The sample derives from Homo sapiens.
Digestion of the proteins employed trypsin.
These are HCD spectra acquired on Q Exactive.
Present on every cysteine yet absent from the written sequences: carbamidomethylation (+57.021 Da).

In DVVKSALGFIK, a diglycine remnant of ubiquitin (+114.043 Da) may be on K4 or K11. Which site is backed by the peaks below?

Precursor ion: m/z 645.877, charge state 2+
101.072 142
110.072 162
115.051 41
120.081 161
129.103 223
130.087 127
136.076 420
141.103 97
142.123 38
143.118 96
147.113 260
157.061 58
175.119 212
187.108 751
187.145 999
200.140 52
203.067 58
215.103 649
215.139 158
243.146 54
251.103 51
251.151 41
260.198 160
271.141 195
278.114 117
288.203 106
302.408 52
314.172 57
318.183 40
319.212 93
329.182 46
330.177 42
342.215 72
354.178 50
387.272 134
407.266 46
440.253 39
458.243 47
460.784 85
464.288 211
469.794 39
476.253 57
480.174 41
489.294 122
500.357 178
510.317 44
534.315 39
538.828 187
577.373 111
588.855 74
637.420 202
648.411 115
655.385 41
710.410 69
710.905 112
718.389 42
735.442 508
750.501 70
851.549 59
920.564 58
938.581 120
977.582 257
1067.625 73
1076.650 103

So it is K4: DVVK[GG]SALGFIK. Ion evidence (y1 at 147.113, y4 at 464.288 and y7 at 735.442) fits K4, not K11.

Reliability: very high
Peak annotations: 187.11 -> a2, 215.10 -> b2, 735.44 -> y7, 147.11 -> y1, 977.58 -> y8, 129.10 -> y1-H2O, 464.29 -> y4, 538.83 -> y9(2+), 120.08 -> F immonium, 260.20 -> y2, 130.09 -> y1-NH3, 489.29 -> y8(2+), 648.41 -> y6, 577.37 -> y5, 1076.65 -> y9, 342.22 -> int(VK[GG]), 314.17 -> b3, 329.18 -> int(SALG), 407.27 -> y3, 330.18 -> int(K[GG]S), 318.18 -> int(LGF)